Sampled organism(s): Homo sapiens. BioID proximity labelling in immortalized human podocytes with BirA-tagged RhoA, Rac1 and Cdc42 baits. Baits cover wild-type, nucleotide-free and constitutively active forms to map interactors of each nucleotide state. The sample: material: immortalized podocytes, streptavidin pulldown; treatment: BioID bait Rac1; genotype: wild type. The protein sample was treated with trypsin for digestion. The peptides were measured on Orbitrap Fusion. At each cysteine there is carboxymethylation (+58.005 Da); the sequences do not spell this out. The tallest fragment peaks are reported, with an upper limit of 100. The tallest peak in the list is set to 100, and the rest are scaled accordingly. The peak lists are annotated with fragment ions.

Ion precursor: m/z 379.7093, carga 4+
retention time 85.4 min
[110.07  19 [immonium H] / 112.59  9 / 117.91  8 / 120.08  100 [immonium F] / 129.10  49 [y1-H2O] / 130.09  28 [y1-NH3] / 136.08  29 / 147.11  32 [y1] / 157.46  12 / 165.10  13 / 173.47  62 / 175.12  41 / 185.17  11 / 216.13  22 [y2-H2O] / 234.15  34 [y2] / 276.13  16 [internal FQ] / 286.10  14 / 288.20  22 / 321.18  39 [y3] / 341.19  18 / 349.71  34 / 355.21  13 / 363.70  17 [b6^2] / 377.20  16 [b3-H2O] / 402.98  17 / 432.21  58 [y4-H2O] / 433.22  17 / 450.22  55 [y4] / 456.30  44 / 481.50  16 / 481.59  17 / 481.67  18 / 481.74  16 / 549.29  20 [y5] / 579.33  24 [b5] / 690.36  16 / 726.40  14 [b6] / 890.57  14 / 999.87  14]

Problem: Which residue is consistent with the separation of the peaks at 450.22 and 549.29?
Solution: It works out to 99.07, which fits valine (V) (residue mass 99.07).

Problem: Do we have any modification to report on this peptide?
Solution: Nope.

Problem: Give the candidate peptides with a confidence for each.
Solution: KHEALFQLVESSK
Est. probability: 99%

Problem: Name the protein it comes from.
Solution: Nostrin (NOSTRIN, Q8IVI9), residues 146 to 158.

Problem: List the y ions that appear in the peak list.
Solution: y1, y2, y3, y4 and y5.

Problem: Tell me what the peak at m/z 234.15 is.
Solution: That's y2 at m/z 234.15, in other words the last 2 residues (SK), charge 1+.

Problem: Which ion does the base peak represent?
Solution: For m/z 120.08, the assignment is immonium F: the immonium ion of phenylalanine.